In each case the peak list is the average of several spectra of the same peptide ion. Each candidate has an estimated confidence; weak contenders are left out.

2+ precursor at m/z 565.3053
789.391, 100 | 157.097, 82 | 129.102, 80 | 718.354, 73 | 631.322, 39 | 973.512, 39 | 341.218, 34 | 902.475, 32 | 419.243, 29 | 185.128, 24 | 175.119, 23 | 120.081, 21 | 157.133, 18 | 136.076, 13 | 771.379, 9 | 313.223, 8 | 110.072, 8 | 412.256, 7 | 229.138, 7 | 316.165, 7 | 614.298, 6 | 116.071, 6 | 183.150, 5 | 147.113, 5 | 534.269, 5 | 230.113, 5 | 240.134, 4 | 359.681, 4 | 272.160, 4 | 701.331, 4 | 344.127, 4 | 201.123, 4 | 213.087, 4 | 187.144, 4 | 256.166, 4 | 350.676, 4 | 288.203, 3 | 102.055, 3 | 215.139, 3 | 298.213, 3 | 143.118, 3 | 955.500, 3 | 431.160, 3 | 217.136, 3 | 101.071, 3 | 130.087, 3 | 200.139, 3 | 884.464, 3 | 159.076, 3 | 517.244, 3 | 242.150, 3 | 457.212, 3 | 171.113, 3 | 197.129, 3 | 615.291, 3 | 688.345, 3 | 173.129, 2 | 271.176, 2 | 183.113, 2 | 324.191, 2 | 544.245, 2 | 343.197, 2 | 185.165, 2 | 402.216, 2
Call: (+43.01)-IALASPDMIR, high
Modified residues: carbamylation on the N-terminus; Formula: C48H84N14O15S; Bond coverage: 9 of 9; Protein: DNA-directed RNA polymerase subunit beta' (rpoC, P0A8T7); Position in protein: 22-31; Organism: Escherichia coli
Fragment assignments: 175.119 y1, 288.203 y2, 419.243 y3, 534.269 y4, 631.322 y5, 316.165 y5++, 718.354 y6, 359.681 y6++, 789.391 y7, 902.475 y8, 973.512 y9, 157.097 b1, 341.218 b3, 412.256 b4, 271.176 y2-NH3, 402.216 y3-NH3, 517.244 y4-NH3, 614.298 y5-NH3, 701.331 y6-NH3, 350.676 y6-H2O++, 771.379 y7-H2O, 884.464 y8-H2O, 129.102 a1, 200.139 a2, 313.223 a3, 157.133 internal AL-CO, 159.076 internal AS, 185.128 internal AL, 213.087 internal PD, 256.166 internal ALA, 272.160 internal LAS, 343.197 internal ALAS, 344.127 internal PDM, 431.160 internal SPDM, 457.212 internal PDMI, 615.291 y5-NH3 M+1

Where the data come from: The sample analysed here came from Escherichia coli. The technique used to fragment the peptides was HCD.